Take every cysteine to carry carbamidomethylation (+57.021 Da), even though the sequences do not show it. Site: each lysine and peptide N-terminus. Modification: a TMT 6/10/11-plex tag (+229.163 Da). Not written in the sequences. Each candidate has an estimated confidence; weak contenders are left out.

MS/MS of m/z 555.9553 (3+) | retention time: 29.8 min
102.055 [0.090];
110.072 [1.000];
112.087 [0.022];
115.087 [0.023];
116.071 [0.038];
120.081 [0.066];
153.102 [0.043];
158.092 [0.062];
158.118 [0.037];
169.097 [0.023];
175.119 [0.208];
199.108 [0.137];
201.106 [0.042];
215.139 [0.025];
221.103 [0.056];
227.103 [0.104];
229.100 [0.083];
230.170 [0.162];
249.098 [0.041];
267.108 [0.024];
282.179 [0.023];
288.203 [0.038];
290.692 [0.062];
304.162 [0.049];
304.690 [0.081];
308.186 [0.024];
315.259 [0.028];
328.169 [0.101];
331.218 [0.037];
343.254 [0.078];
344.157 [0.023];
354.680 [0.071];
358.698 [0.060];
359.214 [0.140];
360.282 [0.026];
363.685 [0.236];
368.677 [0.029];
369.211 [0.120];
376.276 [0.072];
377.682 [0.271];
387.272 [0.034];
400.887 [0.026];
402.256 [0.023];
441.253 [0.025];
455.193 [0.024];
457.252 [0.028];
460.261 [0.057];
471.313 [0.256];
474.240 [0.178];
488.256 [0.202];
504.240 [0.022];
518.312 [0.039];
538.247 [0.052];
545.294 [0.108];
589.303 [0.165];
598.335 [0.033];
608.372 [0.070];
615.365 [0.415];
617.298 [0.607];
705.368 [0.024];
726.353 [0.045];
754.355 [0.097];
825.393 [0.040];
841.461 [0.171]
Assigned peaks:
- y1+, 175.119
- y2+, 288.203
- y3+, 387.272
- y4+, 518.312
- y5+, 615.365
- y5++, 308.186
- y7+, 841.461
- b1+, 359.214
- b2+, 488.256
- b3+, 617.298
- b4+, 754.355
- b4++, 377.682
- b5+, 825.393
- y1-NH3+, 158.092
- y5-NH3+, 598.335
- b4-H2O++, 368.677
- a1+, 331.218
- a2+, 460.261
- a3+, 589.303
- internal-AP, 169.097
- internal-PE-CO, 199.108
- internal-PM-CO, 201.106
- internal-PE, 227.103
- internal-PM, 229.100
- internal-EH-H2O, 249.098
- internal-EH, 267.108
- internal-PMV, 328.169
- internal-PMVL, 441.253
- internal-PEPM, 455.193
- imm. E, 102.055
- imm. H, 110.072
- imm. R-NH3, 112.087
- intact tag, 230.170
Putative peptide: EEEHAPEPMVLR - 0.99
Modified residues: only the fixed ones
Error: +2.7 ppm
Backbone bonds with an ion: 10 of 11
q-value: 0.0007
Source protein: Cardiomyopathy-associated protein 5 (Cmya5, Q70KF4)
Observed mass: 1664.844 Da
Order not fixed by the main ion series: P6-E7

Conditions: In terms of species, the sample is from Mus musculus. Sample conditions: strain: C57BL/6 background; material: tibialis anterior muscle; health: mixed: healthy and Duchenne muscular dystrophy models; multiplexed genotypes: wild type, mdx, mdx52 (3 mice each); fraction: IEF fraction 41. Digestion protease: trypsin. Tandem mass spectra were obtained on Q Exactive by means of HCD fragmentation.